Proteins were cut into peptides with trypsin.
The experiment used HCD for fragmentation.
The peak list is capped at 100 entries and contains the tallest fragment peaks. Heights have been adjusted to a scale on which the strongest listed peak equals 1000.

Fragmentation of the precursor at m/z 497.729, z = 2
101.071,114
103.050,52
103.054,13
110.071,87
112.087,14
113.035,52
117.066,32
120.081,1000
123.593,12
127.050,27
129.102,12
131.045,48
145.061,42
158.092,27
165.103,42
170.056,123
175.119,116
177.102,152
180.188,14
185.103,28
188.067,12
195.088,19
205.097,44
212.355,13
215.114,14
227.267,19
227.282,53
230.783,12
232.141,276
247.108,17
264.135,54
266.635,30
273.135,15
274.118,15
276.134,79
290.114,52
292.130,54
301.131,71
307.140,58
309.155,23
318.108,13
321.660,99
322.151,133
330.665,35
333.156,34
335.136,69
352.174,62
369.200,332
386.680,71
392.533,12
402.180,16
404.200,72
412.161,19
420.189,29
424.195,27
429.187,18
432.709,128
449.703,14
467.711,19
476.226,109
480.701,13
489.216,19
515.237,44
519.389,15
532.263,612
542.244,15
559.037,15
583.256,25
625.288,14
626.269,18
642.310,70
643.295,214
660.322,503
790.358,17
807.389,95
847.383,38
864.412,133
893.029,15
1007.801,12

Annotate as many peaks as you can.
imm. Q: 101.071
a1: 103.050
imm. H: 110.071
imm. R-NH3: 112.087
imm. F: 120.081
b1: 131.045
y1-NH3: 158.092
b2-H2O: 170.056
y1: 175.119
int GF-CO: 177.102
b2: 188.067
int HG: 195.088
int GF: 205.097
y2-NH3: 215.114
y2: 232.141
int QY-CO: 264.135
y4++: 266.635
int YH-CO: 273.135
int FQ: 276.134
int QY: 292.130
int YH: 301.131
a3: 307.140
y5-NH3++: 322.151
y5++: 330.665
int GFQ: 333.156
b3: 335.136
y3-NH3: 352.174
y3: 369.200
y6++: 404.200
y7-NH3++: 424.195
int QYH: 429.187
y7++: 432.709
precursor-NH3++: 489.216
y4-NH3: 515.237
y4: 532.263
y5-NH3: 643.295
y5: 660.322
y6-NH3: 790.358
y6: 807.389
y7-NH3: 847.383
y7: 864.412

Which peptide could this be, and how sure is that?
#1 (+43.01)-SGFQYHGR (0.90)

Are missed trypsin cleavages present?
Zero.